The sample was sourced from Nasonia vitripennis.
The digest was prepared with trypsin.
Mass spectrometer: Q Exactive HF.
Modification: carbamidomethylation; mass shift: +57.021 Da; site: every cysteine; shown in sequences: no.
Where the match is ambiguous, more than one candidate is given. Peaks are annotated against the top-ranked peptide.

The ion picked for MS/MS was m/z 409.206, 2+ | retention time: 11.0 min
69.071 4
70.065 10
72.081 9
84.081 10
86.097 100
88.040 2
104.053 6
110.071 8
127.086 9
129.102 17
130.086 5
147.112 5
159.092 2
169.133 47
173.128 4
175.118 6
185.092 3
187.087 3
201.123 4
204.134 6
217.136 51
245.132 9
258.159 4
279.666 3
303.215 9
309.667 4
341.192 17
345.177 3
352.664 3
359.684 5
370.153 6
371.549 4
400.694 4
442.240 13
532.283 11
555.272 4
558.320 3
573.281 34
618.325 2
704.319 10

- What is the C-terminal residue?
  Lysine, written K.

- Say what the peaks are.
  y(1) = 147.112; y(2) = 204.134; y(3) = 341.192; y(4) = 442.240; y(5) = 573.281; y(6) = 704.319; y(6)^2+ = 352.664; b(2) = 245.132; y(1)-H2O = 129.102; y(1)-NH3 = 130.086; y(5)-H2O = 555.272; a(2) = 217.136; parent-NH3^2+ = 400.694; internal-MTH = 370.153; Imm-K-NH3 = 84.081; Imm-L/I = 86.097; Imm-M = 104.053; Imm-H = 110.071

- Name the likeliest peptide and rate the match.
  IMMTHGK (high, 99%)

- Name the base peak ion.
  Ion: Imm-L/I. m/z: 86.097. Corresponds to the immonium ion of leucine or isoleucine.

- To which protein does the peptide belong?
  Uncharacterized protein (A0A7M7TCF4), residues 190 to 196.

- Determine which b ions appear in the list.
  b2.

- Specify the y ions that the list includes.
  y1, y2, y3, y4, y5 and y6.